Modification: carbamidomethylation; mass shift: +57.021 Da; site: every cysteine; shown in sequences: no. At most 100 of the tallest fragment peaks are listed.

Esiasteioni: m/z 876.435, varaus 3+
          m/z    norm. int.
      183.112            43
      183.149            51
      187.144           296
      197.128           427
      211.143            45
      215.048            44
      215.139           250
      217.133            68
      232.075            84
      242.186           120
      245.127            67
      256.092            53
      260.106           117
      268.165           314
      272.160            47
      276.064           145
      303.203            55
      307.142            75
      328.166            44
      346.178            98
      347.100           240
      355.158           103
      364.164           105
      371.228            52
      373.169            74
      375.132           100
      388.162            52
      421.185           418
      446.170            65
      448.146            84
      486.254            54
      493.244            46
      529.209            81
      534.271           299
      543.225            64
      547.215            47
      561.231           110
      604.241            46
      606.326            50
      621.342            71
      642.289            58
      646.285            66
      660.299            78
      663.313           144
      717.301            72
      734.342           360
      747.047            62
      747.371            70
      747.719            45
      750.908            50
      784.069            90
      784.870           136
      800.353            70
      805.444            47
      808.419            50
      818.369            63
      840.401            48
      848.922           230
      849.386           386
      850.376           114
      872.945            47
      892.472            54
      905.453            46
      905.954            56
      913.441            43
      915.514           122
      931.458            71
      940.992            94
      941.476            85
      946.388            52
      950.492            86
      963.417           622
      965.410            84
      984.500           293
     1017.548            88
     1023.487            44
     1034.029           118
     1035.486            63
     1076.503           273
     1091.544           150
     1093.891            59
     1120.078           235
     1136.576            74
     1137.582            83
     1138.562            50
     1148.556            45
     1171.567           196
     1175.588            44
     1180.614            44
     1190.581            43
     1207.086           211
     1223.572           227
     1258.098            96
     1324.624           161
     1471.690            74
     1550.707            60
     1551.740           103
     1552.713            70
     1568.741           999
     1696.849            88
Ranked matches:
* LTACDVSALKPFTFLNDAEIGGCK | high, 99%
Modifications: only the fixed ones
Calculated mass: 2626.2771 Da
Share of listed intensity explained: 76%
Backbone bonds with an ion: 21 of 23
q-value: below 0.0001
Protein match: Aminomethyltransferase (gcvT, A0ABN3ZFM5)
Species: Bacillus atrophaeus
What each peak is: 307.14: y2, 364.16: y3, 421.19: y4, 534.27: y5, 663.31: y6, 734.34: y7, 849.39: y8, 963.42: y9, 1076.50: y10, 1223.57: y11, 1324.62: y12, 1471.69: y13, 1568.74: y14, 784.87: y14^2, 1696.85: y15, 848.92: y15^2, 905.45: y16^2, 940.99: y17^2, 984.50: y18^2, 1034.03: y19^2, 1091.54: y20^2, 1171.57: y21^2, 1207.09: y22^2, 215.14: b2, 561.23: b5, 660.30: b6, 818.37: b8, 931.46: b9, 646.29: y6-NH3, 946.39: y9-NH3, 1550.71: y14-H2O, 1551.74: y14-NH3, 840.40: y15-NH3^2, 197.13: b2-H2O, 268.17: b3-H2O, 543.23: b5-H2O, 642.29: b6-H2O, 800.35: b8-H2O, 913.44: b9-H2O, 187.14: a2, 217.13: int PF-CO, 232.08: int AC, 242.19: int LK, 245.13: int PF, 272.16: int SAL, 276.06: int CD, 328.17: int PFT-H2O, 346.18: int PFT, 347.10: int ACD, 371.23: int VSAL, 373.17: int DVSA, 375.13: int CDV, 388.16: int IGGC, 446.17: int ACDV, 448.15: int TACD, 493.24: int PFTF, 606.33: int PFTFL, 905.95: y16^2 M+1

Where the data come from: The sample was sourced from Bacillus atrophaeus ATCC 9372. Sample details: strain: ATCC 9372; material: spores; extract: SDS-PAGE single band, trypsin digest. Digestion enzyme: trypsin. Which instrument? Q Exactive HF.